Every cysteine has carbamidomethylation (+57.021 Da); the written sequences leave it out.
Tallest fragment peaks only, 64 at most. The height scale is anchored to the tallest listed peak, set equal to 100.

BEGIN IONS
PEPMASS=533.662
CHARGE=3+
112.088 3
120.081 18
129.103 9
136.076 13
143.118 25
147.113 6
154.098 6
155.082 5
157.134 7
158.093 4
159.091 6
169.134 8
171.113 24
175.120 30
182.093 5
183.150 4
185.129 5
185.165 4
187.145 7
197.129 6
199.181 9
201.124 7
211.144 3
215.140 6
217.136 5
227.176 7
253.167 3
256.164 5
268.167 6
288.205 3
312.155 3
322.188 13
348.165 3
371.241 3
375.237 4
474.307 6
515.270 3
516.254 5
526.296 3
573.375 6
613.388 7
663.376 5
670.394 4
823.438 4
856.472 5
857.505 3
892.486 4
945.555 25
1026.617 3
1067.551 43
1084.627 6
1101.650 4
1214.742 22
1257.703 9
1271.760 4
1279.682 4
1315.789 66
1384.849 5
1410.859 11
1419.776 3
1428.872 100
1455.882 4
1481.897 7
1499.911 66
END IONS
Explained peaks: 175.120 = y1; 375.237 = y3; 474.307 = y4; 573.375 = y5; 945.555 = y8; 1101.650 = y9; 1214.742 = y10; 1315.789 = y11; 1428.872 = y12; 1499.911 = y13; 171.113 = b2; 1026.617 = b9; 158.093 = y1-NH3; 1084.627 = y9-NH3; 1410.859 = y12-H2O; 1481.897 = y13-H2O; 143.118 = a2; 157.134 = int. AL-CO; 185.129 = int. AL; 187.145 = int. LT-CO; 197.129 = int. LT-H2O; 201.124 = int. VT; 215.140 = int. LT; 371.241 = int. TLR; 112.088 = imm. R-NH3; 120.081 = imm. F
Top candidate: VALTLRPFQVVTVR
Posterior probability: 0.99
Lower-ranked matches: -
Modified residues: none
Molecular formula: C74H127N21O18
Share of listed intensity explained: 67%
Protein: Mannosylglycerate hydrolase (mngB, A0ABY3Z5J5)
Position in protein: 1001-1014
Neutral mass: 1597.964 Da
Order taken from the database: P7-Q9, T12-V13

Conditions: Sample source (organism): Streptomyces rimosus subsp. rimosus. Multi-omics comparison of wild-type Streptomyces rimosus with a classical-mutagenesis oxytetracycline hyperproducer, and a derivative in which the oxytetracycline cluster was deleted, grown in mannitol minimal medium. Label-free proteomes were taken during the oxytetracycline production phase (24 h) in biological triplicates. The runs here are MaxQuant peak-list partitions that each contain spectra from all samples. Proteolysis was carried out with trypsin. Source instrument: Q Exactive HF. Fragment peaks have been charge-reduced to 1+ wherever their charge could be determined.